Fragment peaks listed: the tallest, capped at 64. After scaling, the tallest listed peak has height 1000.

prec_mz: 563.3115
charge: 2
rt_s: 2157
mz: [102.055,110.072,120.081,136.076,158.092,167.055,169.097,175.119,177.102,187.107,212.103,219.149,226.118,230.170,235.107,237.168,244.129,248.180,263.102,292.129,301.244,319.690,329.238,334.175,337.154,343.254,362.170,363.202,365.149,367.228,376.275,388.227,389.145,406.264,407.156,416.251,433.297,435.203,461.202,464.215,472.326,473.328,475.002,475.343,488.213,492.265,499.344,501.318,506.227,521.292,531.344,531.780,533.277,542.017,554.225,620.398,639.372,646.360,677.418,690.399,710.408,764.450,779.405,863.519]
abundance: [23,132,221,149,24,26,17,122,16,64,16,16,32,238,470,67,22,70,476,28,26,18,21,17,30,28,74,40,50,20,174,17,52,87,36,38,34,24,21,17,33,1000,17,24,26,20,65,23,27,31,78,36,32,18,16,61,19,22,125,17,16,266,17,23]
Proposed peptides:
* DFVSGFPK[+229.1629] (prob. 0.99)
Molecular formula: C51[13C]4H81N10[15N]O14 | Monoisotopic mass: 1124.6069 Da | Mass error: +1.4 ppm | Intensity explained: 66% | Bond coverage: 6 of 7 | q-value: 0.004 | Protein match: Multifunctional fusion protein (nuoB, A0ABX6NNN2) | Organism: Oceanidesulfovibrio marinus | Order taken from the database: D1-F2
Marked peaks:
y2	473.328
b2	263.102
a2	235.107
y5	764.450
whole tag	230.170
immonium F	120.081
y1	376.275
y4	677.418
b3	362.170
internal-VS	187.107
y3	620.398
internal-VSG-H2O	226.118
internal-SGF	292.129
b5	506.227
b5-H2O	488.213
y6	863.519
internal-VSG	244.129
a3	334.175
internal-VS-H2O	169.097

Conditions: The origin of the sample is Oceanidesulfovibrio marinus. Sample conditions: run type: fraction series; strain: CS1; material: cells. Proteolysis: trypsin. Instrument used: Q Exactive Plus. Fragmentation used: HCD.